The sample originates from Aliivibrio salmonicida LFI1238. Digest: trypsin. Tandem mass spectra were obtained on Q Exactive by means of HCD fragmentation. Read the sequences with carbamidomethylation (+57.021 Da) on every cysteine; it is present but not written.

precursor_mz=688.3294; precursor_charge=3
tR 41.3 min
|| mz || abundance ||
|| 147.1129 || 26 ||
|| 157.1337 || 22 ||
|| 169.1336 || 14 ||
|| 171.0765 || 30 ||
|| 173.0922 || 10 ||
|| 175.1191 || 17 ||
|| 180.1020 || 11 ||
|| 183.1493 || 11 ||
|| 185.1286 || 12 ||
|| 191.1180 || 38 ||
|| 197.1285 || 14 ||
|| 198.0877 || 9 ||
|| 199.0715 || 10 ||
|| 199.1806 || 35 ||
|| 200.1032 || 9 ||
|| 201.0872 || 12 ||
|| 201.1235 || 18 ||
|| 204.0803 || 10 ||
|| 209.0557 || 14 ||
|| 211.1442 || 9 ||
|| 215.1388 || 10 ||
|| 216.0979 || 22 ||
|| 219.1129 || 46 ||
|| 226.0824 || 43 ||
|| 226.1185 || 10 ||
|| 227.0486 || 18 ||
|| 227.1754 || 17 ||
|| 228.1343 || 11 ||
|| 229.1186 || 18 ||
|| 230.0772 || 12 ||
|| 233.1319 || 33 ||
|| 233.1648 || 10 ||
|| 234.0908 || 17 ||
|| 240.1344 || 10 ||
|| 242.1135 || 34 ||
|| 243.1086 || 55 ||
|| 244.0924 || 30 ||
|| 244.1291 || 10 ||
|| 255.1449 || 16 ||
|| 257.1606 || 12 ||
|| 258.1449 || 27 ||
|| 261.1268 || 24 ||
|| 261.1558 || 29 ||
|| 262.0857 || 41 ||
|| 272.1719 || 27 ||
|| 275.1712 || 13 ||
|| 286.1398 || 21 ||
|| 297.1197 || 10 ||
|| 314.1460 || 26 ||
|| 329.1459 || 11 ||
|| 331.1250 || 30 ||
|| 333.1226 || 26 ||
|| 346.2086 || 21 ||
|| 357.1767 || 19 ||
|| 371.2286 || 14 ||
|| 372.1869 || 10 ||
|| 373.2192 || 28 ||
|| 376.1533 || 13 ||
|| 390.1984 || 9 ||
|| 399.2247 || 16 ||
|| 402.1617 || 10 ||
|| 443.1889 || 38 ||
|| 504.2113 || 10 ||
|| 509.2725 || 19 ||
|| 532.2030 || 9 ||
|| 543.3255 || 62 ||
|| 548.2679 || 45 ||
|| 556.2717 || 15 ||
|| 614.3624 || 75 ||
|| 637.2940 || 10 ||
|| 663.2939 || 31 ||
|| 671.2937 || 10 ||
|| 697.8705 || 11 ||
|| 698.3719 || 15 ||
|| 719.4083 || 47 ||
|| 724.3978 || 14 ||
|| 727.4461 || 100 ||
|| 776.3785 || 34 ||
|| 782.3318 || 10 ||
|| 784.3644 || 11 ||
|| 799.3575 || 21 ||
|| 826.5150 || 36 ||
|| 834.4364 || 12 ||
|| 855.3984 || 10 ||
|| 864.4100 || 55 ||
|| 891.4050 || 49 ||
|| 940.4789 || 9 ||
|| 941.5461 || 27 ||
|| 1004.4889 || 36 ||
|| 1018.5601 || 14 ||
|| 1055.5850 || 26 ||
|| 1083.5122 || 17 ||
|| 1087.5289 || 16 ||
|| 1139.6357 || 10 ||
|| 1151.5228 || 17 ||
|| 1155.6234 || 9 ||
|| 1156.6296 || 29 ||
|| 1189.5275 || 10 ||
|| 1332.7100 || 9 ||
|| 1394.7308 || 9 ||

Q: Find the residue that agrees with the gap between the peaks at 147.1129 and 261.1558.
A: The gap equals 114.0429 and corresponds to asparagine (N), which has a residue mass of 114.0429.

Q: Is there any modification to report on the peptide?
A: Yes, oxidation on M9.

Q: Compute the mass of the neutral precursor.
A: A neutral mass of 2061.966 Da follows from (m/z − 1.00728) × 3.

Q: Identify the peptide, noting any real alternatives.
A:
1. NQAEIDQIM[+15.9949]IDLDGTENK, high

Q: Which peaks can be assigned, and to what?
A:
| m/z | ion |
|---|---|
| 147.1129 | y1 |
| 226.0824 | b2-NH3 |
| 243.1086 | b2 |
| 244.1291 | y2-NH3 |
| 261.1558 | y2 |
| 286.1398 | LDG internal |
| 297.1197 | b3-NH3 |
| 314.1460 | b3 |
| 329.1459 | QAE internal |
| 357.1767 | IDQ internal |
| 372.1869 | y3-H2O |
| 376.1533 | M[+15.9949]ID internal |
| 390.1984 | y3 |
| 402.1617 | GTEN internal |
| 443.1889 | b4 |
| 504.2113 | DQIM[+15.9949] internal |
| 548.2679 | y5 |
| 556.2717 | b5 |
| 663.2939 | y6 |
| 671.2937 | b6 |
| 776.3785 | y7 |
| 782.3318 | b7-NH3 |
| 799.3575 | b7 |
| 891.4050 | y8 |
| 1004.4889 | y9 |
| 1087.5289 | y10-CH4SO |
| 1151.5228 | y10 |
Probable co-eluting peptide: FATNDVLAGLTPR, 2+, precursor 687.87. Ions: y1 175.1191, b2 219.1129, y2 272.1719, y3 373.2192, y5 543.3255, y6 614.3624, y7 727.4461, y8 826.5150, y9 941.5461, y10 1055.5850, y11 1156.6296